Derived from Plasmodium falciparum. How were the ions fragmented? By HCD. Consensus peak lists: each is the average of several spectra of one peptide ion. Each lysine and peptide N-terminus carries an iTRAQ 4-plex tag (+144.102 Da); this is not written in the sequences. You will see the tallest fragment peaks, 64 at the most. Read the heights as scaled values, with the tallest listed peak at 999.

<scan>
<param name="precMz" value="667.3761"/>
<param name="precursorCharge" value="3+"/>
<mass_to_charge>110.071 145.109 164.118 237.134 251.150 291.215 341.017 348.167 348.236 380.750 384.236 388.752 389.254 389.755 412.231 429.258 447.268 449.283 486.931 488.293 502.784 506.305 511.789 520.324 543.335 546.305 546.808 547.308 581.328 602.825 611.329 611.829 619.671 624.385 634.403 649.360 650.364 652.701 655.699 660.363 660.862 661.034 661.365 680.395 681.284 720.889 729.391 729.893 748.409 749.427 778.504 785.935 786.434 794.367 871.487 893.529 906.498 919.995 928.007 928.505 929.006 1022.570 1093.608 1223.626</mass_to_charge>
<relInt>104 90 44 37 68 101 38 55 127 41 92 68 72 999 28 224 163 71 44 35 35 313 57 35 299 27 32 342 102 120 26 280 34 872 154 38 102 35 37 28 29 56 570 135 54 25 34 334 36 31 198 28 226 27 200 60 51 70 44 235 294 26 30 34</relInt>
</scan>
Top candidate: NGILHVEAEDKGTGK - 99%
Formula: C78[13C]9H146N23[15N]3O27; Explained intensity: 56%; Cleavages seen: 12 of 14; Residues the ladder does not order: G2-I3, V6-E7
Fragment annotation:
| m/z | ion |
|---|---|
| 110.071 | H immonium |
| 145.109 | tag ion |
| 237.134 | int HV |
| 251.150 | int LH |
| 291.215 | y1 |
| 348.236 | y2 |
| 380.750 | y5-H2O++ |
| 389.755 | y5++ |
| 412.231 | b3-NH3 |
| 429.258 | b3 |
| 447.268 | y6++ |
| 449.283 | y3 |
| 488.293 | y4-H2O |
| 502.784 | y7-H2O++ |
| 506.305 | y4 |
| 511.789 | y7++ |
| 546.305 | int DKGT |
| 547.308 | y8++ |
| 581.328 | y14+++ |
| 661.365 | y10++ |
| 720.889 | y11-H2O++ |
| 729.893 | y11++ |
| 778.504 | y5 |
| 786.434 | y12++ |
| 871.487 | y14++ |
| 893.529 | y6 |
| 1022.570 | y7 |
| 1093.608 | y8 |